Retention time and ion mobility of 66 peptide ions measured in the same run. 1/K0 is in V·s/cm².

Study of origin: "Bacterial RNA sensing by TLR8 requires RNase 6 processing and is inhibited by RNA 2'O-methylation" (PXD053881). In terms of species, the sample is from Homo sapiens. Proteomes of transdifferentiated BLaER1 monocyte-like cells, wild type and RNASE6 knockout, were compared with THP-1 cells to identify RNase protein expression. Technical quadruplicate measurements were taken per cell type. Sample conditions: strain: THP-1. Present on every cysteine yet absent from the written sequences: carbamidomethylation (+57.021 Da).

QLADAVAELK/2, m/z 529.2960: 46.2 min, 1/K0 0.870
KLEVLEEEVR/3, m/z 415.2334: 35.0 min, 1/K0 0.731
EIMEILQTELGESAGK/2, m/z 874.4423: 82.2 min, 1/K0 1.102
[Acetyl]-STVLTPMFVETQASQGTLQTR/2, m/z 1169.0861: 80.9 min, 1/K0 1.283
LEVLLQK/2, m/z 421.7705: 37.5 min, 1/K0 0.768
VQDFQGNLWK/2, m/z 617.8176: 50.5 min, 1/K0 0.913
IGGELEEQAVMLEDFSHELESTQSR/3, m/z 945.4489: 87.9 min, 1/K0 1.037
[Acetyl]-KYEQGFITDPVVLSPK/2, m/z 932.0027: 70.3 min, 1/K0 1.177
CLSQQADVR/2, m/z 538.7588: 10.1 min, 1/K0 0.863
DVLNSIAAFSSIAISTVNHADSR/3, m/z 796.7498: 94.0 min, 1/K0 1.013
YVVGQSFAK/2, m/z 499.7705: 27.8 min, 1/K0 0.836
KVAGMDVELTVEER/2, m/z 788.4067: 47.7 min, 1/K0 1.032
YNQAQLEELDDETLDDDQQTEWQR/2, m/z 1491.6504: 69.6 min, 1/K0 1.386
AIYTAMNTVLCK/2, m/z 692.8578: 59.0 min, 1/K0 0.986
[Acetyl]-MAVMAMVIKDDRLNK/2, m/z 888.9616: 47.0 min, 1/K0 1.181
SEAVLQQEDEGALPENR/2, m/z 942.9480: 39.5 min, 1/K0 1.119
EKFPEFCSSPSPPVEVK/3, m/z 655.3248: 56.5 min, 1/K0 0.880
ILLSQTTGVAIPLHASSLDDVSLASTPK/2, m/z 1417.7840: 80.5 min, 1/K0 1.446
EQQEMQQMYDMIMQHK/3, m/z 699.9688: 76.2 min, 1/K0 0.933
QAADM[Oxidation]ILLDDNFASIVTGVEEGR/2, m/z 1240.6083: 90.0 min, 1/K0 1.308
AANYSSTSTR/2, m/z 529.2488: 4.6 min, 1/K0 0.837
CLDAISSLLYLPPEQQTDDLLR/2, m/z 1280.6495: 90.5 min, 1/K0 1.332
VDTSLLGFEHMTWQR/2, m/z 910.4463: 75.7 min, 1/K0 1.190
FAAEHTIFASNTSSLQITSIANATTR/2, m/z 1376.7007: 74.4 min, 1/K0 1.440
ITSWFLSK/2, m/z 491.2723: 61.1 min, 1/K0 0.796
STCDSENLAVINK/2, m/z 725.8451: 29.6 min, 1/K0 0.988
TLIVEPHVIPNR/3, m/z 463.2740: 46.6 min, 1/K0 0.834
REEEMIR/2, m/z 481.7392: 7.3 min, 1/K0 0.813
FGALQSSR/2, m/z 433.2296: 14.0 min, 1/K0 0.775
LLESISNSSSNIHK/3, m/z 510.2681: 41.6 min, 1/K0 0.815
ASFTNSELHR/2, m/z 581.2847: 13.5 min, 1/K0 0.897
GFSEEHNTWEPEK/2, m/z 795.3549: 25.6 min, 1/K0 1.027
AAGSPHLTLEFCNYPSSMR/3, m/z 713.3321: 64.0 min, 1/K0 0.878
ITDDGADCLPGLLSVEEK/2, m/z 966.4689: 74.5 min, 1/K0 1.129
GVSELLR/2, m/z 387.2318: 55.3 min, 1/K0 0.767
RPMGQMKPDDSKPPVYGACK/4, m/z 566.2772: 17.6 min, 1/K0 0.892
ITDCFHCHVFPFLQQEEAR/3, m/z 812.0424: 67.8 min, 1/K0 0.924
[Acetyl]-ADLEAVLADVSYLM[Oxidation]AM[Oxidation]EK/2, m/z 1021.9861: 95.4 min, 1/K0 1.308
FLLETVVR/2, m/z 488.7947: 64.3 min, 1/K0 0.838
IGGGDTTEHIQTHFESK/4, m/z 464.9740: 23.2 min, 1/K0 0.786
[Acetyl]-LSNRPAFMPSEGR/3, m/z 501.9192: 41.7 min, 1/K0 0.824
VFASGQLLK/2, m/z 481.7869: 66.7 min, 1/K0 0.828
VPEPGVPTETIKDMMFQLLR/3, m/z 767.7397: 91.8 min, 1/K0 0.921
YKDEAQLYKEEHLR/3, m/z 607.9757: 18.6 min, 1/K0 0.867
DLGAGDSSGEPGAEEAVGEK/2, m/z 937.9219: 32.0 min, 1/K0 1.074
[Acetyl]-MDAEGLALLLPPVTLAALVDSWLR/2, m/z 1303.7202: 96.0 min, 1/K0 1.423
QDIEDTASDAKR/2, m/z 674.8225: 9.9 min, 1/K0 0.937
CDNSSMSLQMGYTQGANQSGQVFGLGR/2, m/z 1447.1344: 73.8 min, 1/K0 1.372
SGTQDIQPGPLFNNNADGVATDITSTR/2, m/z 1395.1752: 73.0 min, 1/K0 1.361
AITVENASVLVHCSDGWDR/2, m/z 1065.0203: 65.4 min, 1/K0 1.226
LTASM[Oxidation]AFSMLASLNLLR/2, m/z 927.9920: 92.1 min, 1/K0 1.172
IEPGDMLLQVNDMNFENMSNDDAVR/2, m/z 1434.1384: 87.1 min, 1/K0 1.385
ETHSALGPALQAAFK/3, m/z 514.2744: 53.3 min, 1/K0 0.769
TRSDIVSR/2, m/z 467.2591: 5.9 min, 1/K0 0.810
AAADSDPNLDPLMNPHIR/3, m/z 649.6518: 57.8 min, 1/K0 0.875
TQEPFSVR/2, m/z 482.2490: 24.8 min, 1/K0 0.826
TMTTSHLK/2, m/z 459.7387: 4.8 min, 1/K0 0.805
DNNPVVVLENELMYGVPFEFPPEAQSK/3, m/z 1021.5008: 95.3 min, 1/K0 1.035
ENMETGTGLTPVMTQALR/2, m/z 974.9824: 68.2 min, 1/K0 1.141
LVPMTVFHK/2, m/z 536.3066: 41.2 min, 1/K0 0.876
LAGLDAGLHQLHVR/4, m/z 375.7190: 50.1 min, 1/K0 0.726
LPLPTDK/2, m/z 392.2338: 25.4 min, 1/K0 0.731
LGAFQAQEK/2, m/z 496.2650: 16.4 min, 1/K0 0.830
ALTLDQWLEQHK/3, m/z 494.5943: 67.4 min, 1/K0 0.782
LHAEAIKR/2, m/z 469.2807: 4.3 min, 1/K0 0.816
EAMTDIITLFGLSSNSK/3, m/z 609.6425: 90.9 min, 1/K0 0.894